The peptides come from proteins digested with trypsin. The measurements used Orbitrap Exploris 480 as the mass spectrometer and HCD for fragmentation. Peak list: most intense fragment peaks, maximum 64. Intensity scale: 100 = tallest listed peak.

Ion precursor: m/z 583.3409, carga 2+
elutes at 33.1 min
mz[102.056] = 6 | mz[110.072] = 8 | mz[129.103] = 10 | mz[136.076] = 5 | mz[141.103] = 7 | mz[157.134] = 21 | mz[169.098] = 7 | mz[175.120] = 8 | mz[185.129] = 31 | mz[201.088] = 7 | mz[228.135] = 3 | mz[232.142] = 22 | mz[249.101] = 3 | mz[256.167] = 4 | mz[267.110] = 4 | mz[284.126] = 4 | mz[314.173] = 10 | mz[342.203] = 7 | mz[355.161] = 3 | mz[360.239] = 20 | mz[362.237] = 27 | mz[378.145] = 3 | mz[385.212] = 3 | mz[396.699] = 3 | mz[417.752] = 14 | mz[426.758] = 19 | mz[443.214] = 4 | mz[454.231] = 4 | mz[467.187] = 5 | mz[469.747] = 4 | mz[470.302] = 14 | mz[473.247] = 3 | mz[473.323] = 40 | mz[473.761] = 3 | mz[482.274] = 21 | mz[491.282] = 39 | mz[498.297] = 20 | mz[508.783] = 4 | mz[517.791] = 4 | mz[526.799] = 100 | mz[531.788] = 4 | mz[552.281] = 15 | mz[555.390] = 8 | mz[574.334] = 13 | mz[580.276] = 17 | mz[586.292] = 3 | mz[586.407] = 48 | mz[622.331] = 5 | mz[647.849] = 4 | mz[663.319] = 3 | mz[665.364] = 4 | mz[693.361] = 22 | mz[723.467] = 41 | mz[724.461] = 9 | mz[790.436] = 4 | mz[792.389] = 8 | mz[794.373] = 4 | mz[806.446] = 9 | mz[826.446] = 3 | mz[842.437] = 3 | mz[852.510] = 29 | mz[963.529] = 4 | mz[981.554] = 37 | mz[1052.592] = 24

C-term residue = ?
Arginine (R).

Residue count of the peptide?
Its length is 10 residues.

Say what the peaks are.
175.120 y1; 232.142 y2; 360.239 y3; 473.323 y4; 586.407 y5; 723.467 y6; 362.237 y6++; 852.510 y7; 426.758 y7++; 981.554 y8; 491.282 y8++; 1052.592 y9; 526.799 y9++; 185.129 b2; 314.173 b3; 443.214 b4; 580.276 b5; 693.361 b6; 806.446 b7; 417.752 y7-H2O++; 482.274 y8-H2O++; 517.791 y9-H2O++; 157.134 a2; 552.281 a5; 665.364 a6; 574.334 parent-H2O++; 201.088 int AE; 249.101 int EH-H2O; 267.110 int EH; 102.056 imm. E; 110.072 imm. H

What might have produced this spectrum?
IAEEHLLKGR (near certain)

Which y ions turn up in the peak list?
y1, y2, y3, y4, y5, y6, y7, y8 and y9.

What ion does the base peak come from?
m/z 526.799 = y9++; the last 9 residues (AEEHLLKGR), charge 2+.

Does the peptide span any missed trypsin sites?
The count is 1, after K8.

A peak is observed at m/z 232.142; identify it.
mz=232.142; ion=y2; description=the last 2 residues (GR), charge 1+